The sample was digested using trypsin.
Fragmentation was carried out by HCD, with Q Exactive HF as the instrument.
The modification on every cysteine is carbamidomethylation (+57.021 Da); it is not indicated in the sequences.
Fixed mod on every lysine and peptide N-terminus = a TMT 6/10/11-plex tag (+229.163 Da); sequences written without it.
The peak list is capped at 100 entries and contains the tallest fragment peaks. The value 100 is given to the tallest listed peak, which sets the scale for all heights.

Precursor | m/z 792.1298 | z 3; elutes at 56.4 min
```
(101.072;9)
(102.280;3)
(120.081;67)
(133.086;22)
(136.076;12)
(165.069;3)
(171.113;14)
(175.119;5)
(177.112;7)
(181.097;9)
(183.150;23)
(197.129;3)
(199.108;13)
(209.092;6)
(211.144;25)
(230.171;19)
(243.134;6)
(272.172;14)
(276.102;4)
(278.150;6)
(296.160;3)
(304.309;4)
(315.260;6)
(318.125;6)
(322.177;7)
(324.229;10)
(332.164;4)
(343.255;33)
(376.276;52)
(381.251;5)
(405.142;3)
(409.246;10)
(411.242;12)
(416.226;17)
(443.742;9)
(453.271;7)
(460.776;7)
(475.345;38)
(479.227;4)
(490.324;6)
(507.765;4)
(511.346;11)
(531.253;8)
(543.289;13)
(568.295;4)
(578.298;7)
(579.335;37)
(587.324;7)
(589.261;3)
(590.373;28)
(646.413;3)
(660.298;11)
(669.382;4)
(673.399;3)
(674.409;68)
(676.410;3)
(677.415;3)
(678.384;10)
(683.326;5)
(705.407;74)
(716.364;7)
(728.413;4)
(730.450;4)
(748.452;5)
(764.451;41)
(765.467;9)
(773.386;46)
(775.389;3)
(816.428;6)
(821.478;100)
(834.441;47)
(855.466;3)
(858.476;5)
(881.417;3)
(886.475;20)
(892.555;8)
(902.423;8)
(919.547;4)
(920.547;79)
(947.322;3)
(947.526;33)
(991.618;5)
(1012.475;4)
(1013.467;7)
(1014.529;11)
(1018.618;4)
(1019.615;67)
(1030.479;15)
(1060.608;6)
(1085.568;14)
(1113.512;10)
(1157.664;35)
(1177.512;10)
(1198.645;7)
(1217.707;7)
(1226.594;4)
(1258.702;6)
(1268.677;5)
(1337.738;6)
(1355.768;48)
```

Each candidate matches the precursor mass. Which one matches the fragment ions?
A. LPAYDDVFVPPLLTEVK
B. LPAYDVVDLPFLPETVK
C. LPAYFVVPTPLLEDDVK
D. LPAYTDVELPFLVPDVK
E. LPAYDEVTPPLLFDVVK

Candidate C, LPAYFVVPTPLLEDDVK. Matching the b and y ions to the spectrum gives 5 for A, 5 for B, 18 for C, 6 for D and 5 for E.

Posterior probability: 99%
Peak assignments: 120.08 [imm. F]; 136.08 [imm. Y]; 171.11 [internal PT-CO]; 181.10 [internal PT-H2O]; 183.15 [internal PL-CO]; 197.13 [internal VP]; 199.11 [internal PT]; 211.14 [internal PL]; 230.17 [intact tag]; 243.13 [internal LE]; 278.15 [internal PTP-H2O]; 296.16 [internal PTP]; 315.26 [a(1)]; 324.23 [internal PLL]; 332.16 [internal PAY]; 343.26 [b(1)]; 376.28 [y(1)]; 409.25 [internal PTPL]; 453.27 [internal PLLE]; 475.35 [y(2)]; 479.23 [internal PAYF]; 511.35 [b(3)]; 568.30 [internal PLLED]; 578.30 [internal PAYFV]; 579.34 [y(8)++]; 590.37 [y(3)]; 646.41 [a(4)]; 669.38 [y(10)-H2O++]; 674.41 [b(4)]; 678.38 [y(10)++]; 683.33 [internal PLLEDD]; 816.43 [y(5)-H2O]; 821.48 [b(5)]; 834.44 [y(5)]; 892.56 [a(6)]; 920.55 [b(6)]; 947.53 [y(6)]; 991.62 [a(7)]; 1019.62 [b(7)]; 1060.61 [y(7)]; 1157.66 [y(8)]; 1217.71 [b(9)]; 1258.70 [y(9)]; 1355.77 [y(10)]
Apparently also in the isolation window: DLEEGIQALM[Oxidation]QELEDGSPR, 3+, precursor 792.39. Ions: 175.12 [y(1)]; 272.17 [y(2)]; 416.23 [y(4)]; 531.25 [y(5)]; 587.32 [b(3)]; 660.30 [y(6)]; 716.36 [b(4)]; 773.39 [b(5)]; 886.48 [b(6)]; 902.42 [y(8)]; 1014.53 [b(7)]; 1030.48 [y(9)]; 1085.57 [b(8)]; 1177.51 [y(10)]